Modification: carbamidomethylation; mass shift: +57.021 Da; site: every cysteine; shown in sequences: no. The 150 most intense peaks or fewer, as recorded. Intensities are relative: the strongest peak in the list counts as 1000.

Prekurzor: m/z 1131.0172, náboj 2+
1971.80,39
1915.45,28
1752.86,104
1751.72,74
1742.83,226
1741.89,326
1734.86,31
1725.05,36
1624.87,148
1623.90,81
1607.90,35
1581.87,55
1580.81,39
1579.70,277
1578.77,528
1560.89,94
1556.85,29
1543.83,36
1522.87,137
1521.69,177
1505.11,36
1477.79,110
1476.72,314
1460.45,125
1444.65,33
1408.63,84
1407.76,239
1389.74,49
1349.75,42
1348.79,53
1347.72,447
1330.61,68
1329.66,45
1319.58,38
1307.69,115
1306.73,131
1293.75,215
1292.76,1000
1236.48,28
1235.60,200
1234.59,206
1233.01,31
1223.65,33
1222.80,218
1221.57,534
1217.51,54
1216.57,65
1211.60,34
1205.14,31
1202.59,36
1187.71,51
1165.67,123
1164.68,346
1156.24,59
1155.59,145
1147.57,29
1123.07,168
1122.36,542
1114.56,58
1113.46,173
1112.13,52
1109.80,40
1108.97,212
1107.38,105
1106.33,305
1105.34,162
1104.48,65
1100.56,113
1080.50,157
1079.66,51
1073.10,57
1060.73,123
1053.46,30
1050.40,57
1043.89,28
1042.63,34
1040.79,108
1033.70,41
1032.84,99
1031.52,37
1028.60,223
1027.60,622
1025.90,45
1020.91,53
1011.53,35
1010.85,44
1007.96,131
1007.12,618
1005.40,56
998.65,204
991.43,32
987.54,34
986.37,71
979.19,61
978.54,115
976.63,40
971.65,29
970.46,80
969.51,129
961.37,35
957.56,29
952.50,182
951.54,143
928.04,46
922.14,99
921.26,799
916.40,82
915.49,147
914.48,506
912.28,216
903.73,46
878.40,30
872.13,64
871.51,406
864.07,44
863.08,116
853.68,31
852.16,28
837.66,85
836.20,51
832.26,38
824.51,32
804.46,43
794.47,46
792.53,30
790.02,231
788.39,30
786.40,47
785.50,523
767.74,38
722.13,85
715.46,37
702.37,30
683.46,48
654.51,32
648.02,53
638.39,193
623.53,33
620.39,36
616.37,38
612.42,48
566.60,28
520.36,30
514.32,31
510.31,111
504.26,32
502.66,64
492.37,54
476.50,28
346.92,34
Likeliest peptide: TFGDVYGNDAGHLEFQYTAR
Conf.: 99%
Chemical formula: C101H141N27O33; Calculated monoisotopic mass: 2260.0185 Da; Precursor error: +0.6 ppm; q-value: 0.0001; Stretches of unproven order: T1-F2, Y17-R20
Fragment assignments: y4 = 510.31; b5 = 520.36; y5-H2O = 620.39; y5 = 638.39; b6 = 683.46; y6 = 785.50; y6 M+1 = 786.40; y14^2+ = 790.02; y15^2+ = 871.51; y7 = 914.48; y7 M+1 = 915.49; y16^2+ = 921.26; b9-H2O = 951.54; b9-NH3 = 952.50; b9 = 969.51; b9 M+1 = 970.46; y17^2+ = 978.54; y18^2+ = 1007.12; y8 = 1027.60; y8 M+1 = 1028.60; b11-NH3 or y19^2+ = 1080.50; prec-H2O^2+ = 1122.36; y9-NH3 = 1147.57; y9 = 1164.68; y9 M+1 = 1165.67; b12-H2O = 1216.57; y10 = 1221.57; b12 = 1234.59; b12 M+1 = 1235.60; y11 = 1292.76; y11 M+1 = 1293.75; b13-H2O = 1329.66; b13-NH3 = 1330.61; b13 = 1347.72; b13 M+1 = 1348.79; y12-H2O = 1389.74; y12 = 1407.76; y12 M+1 = 1408.63; b14 = 1476.72; b14 M+1 = 1477.79; y13 = 1521.69; y13 M+1 = 1522.87; y14-H2O = 1560.89; y14 = 1578.77; y14 M+1 = 1579.70; b15 = 1623.90; b16-NH3 = 1734.86; y15 = 1741.89; y15 M+1 = 1742.83

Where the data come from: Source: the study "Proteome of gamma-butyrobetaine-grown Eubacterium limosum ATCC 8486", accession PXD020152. Organism of origin: Eubacterium limosum. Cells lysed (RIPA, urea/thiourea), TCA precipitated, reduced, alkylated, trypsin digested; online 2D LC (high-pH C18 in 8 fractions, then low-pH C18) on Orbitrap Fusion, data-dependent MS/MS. The sample: strain: ATCC 8486; genome: CP019962.1; material: cells; treatment: gamma-butyrobetaine as growth substrate; dose: 50 mM; medium: defined anaerobic low salt medium. Enzymatic digestion was performed using trypsin. Instrument used: Orbitrap Fusion. The fragment scans are low resolution (about ±0.5 m/z).